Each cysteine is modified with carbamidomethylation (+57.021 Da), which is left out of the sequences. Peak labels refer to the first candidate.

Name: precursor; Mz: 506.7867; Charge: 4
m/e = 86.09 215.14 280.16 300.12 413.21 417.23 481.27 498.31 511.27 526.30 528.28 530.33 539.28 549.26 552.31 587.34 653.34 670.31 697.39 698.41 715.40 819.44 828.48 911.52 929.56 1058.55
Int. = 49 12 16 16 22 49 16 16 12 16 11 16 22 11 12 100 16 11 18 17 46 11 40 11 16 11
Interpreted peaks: 417.23 (y3 +LER), 530.33 (y4 +I), 587.34 (y5 +G), 715.40 (y6 +Q), 828.48 (y7 +I), 929.56 (y8 +T), 413.21 (b4), 526.30 (b5 +L), 697.39 (y6-H2O), 911.52 (y8-H2O), 215.14 (int(LT)), 86.09 (immonium L/I)
Interpretation: GQNLLLTNLQTIQGILER [very likely, 90%]
PTMs: none
Mass error: -12.3 ppm
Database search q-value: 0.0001
Protein match: Nucleoprotein TPR (TPR, P12270)
Protein positions: 811-828
Neutral mass: 2023.118 Da
Order not shown by the fragments: G1-L4, L6-Q10, L16-R18

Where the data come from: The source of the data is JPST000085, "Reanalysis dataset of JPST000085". The sample was taken from Homo sapiens. Digestion protease: trypsin. The instrument was TripleTOF 5600.